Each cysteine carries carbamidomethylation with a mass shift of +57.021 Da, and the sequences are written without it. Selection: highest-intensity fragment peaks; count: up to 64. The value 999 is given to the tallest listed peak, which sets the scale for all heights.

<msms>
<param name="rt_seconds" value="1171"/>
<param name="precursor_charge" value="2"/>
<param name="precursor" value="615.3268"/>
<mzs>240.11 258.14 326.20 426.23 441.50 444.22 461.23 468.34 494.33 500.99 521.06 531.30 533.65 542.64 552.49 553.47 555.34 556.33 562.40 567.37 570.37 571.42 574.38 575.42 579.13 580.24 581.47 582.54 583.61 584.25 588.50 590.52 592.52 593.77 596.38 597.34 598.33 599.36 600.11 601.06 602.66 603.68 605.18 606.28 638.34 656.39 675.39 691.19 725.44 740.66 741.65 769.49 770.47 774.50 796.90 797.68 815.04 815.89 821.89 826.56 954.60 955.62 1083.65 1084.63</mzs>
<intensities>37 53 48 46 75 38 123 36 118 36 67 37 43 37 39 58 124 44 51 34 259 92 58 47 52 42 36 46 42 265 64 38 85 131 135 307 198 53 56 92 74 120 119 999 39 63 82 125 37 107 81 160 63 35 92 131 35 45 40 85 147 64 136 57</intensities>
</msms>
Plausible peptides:
1. (fo)-RQLETLGQEK (60%)
Neutral mass: 1228.639 Da
Annotated peaks:
mz,ion
606.28,precursor-18^2
769.49,b6
954.60,b8
1083.65,b9
555.34,b4
461.23,y4
826.56,b7
675.39,y6
955.62,b8 isotope
770.47,b6 isotope
656.39,b5
574.38,y5
1084.63,b9 isotope
258.14,y2-18
426.23,b3
638.34,b5-18
444.22,y4-17

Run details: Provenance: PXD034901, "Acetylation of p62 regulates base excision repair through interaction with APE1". The sample under study is from Homo sapiens. The sample: material: cells; genotype: Flag-p62 K264Q (acetylation-mimic) expression; treatment: pull-down bait Flag-p62-K264Q; extract: Flag-M2 affinity purification. Enzyme: trypsin. Fragmentation was carried out by CID, with LTQ Orbitrap Elite as the instrument. Low-resolution MS/MS; allow 0.5 m/z on fragment masses.